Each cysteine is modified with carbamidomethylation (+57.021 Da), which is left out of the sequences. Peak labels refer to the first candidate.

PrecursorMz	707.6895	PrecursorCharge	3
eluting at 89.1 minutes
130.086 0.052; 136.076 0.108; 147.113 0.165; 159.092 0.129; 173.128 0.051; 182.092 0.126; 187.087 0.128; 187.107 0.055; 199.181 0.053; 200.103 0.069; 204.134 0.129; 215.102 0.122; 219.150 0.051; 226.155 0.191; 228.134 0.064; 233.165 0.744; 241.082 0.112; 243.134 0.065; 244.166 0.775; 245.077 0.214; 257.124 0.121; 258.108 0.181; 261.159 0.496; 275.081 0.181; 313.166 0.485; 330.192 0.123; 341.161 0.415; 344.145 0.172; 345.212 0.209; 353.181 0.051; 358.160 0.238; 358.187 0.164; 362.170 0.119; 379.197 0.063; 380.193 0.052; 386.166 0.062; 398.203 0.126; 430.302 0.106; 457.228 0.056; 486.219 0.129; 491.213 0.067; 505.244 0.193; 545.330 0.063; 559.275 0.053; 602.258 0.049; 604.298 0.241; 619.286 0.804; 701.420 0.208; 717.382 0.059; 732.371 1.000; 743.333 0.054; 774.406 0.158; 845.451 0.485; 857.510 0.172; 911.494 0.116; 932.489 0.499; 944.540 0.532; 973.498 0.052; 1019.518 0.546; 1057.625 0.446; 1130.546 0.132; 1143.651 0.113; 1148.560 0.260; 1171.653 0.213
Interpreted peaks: 147.11 [y1] | 244.17 [y2] | 345.21 [y3] | 505.24 [y4] | 619.29 [y5] | 732.37 [y6] | 932.49 [y8] | 1019.52 [y9] | 1148.56 [y10] | 261.16 [b2] | 604.30 [b5] | 717.38 [b6] | 774.41 [b7] | 973.50 [b9] | 130.09 [y1-NH3] | 226.16 [y2-H2O] | 602.26 [y5-NH3] | 1130.55 [y10-H2O] | 233.17 [a2] | 187.11 [int(VD-CO)] | 200.10 [int(AQ)] | 215.10 [int(VD)] | 228.13 [int(LN)] | 243.13 [int(EL)] | 245.08 [int(DE)] | 257.12 [int(GAQ)] | 258.11 [int(QE)] | 275.08 [int(NC)] | 344.15 [int(VDE)] | 358.16 [int(DEL)] | 362.17 [int(FVD)] | 386.17 [int(GAQE)] | 457.23 [int(VDEL)] | 491.21 [int(FVDE)]
First choice: IFVDELGAQESSLLNCTPK
Estimated probability: 0.99
Lower-ranked matches: none
Formula: C92H149N23O32S | Calculated monoisotopic mass: 2120.0460 Da | Error: +0.3 ppm | Share of listed intensity explained: 62% | Cleavages seen: 13 of 18 | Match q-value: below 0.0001 | Taxon: Cajanus cajan

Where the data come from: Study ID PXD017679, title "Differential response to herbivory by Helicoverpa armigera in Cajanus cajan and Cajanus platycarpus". The sample originates from Cajanus cajan. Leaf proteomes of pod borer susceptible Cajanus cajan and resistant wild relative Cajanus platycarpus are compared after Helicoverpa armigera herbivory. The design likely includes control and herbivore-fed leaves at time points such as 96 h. Experimental condition: material: leaf. The protein sample was treated with trypsin for digestion. For these measurements the instrument was Q Exactive HF.